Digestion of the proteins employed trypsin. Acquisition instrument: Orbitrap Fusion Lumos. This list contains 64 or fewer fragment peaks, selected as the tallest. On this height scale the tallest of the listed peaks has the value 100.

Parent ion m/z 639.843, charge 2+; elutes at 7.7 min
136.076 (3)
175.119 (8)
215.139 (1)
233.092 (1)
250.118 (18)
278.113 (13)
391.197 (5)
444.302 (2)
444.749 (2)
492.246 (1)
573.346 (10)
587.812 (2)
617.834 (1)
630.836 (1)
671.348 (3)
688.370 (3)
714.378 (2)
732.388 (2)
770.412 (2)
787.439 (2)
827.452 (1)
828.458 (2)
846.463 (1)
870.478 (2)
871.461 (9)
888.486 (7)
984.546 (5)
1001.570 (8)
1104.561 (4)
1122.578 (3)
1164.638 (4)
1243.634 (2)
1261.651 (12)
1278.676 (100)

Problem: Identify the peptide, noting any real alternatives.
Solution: NYITVDELRR (99%)

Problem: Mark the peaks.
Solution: precursor = 1278.676 | a2 = 250.118 | b2 = 278.113 | y4 = 573.346 | y7-NH3 = 871.461 | y8 = 1001.570 | y1 = 175.119 | y7 = 888.486 | b3 = 391.197 | y8-NH3 = 984.546 | b9 = 1104.561 | y9 = 1164.638 | Y immonium = 136.076 | y5-NH3 = 671.348 | y5 = 688.370 | y6-NH3 = 770.412 | y6 = 787.439 | y7++ = 444.749 | y7-H2O = 870.478 | y3 = 444.302 | int IT = 215.139 | b4 = 492.246 | precursor-H2O++ = 630.836

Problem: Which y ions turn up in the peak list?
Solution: y1, y3, y4, y5, y6, y7, y8 and y9.

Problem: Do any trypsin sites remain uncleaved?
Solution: 1, located after R9.

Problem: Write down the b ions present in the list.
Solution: b2, b3, b4 and b9.